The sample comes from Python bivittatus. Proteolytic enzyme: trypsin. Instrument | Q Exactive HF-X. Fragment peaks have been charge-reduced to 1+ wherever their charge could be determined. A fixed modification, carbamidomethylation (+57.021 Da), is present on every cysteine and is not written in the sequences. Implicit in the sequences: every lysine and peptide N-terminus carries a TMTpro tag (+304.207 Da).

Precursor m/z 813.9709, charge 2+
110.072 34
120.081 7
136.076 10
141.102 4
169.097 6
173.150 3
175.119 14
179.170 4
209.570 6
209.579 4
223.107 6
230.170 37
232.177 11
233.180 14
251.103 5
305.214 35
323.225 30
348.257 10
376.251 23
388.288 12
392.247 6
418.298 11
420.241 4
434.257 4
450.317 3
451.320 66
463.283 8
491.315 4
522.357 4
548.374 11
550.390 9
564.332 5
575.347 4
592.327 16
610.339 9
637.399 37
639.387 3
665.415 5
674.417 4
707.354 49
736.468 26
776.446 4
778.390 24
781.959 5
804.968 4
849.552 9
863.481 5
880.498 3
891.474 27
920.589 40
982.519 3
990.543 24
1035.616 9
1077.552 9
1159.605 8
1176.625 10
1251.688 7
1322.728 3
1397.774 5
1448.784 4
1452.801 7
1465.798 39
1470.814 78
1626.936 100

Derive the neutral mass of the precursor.
The value is 1625.927 Da, the product of (m/z − 1.00728) and 2.

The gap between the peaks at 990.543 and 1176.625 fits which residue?
That is a gap of 186.082, so it matches tryptophan (W) (residue mass 186.079).

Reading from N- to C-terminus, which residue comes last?
Lysine, K.

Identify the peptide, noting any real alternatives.
ASEN[+0.9840]AIVWK (99%)

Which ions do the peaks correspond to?
305.214 [intact tag] | 348.257 [a1] | 376.251 [b1] | 451.320 [y1] | 463.283 [b2] | 564.332 [a3] | 592.327 [b3] | 637.399 [y2] | 707.354 [b4] | 736.468 [y3] | 778.390 [b5] | 804.968 [precursor-H2O^2] | 849.552 [y4] | 863.481 [a6] | 891.474 [b6] | 920.589 [y5] | 990.543 [b7] | 1035.616 [y6] | 1159.605 [b8-NH3] | 1176.625 [b8] | 1251.688 [y8] | 1626.936 [precursor]

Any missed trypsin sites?
None present.

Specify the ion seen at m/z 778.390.
The ion b5 gives the peak at m/z 778.390; it corresponds to the first 5 residues (ASENA), charge 1+.

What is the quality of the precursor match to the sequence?
Calculation gives m/z 813.9710, hence an error of -0.1 ppm.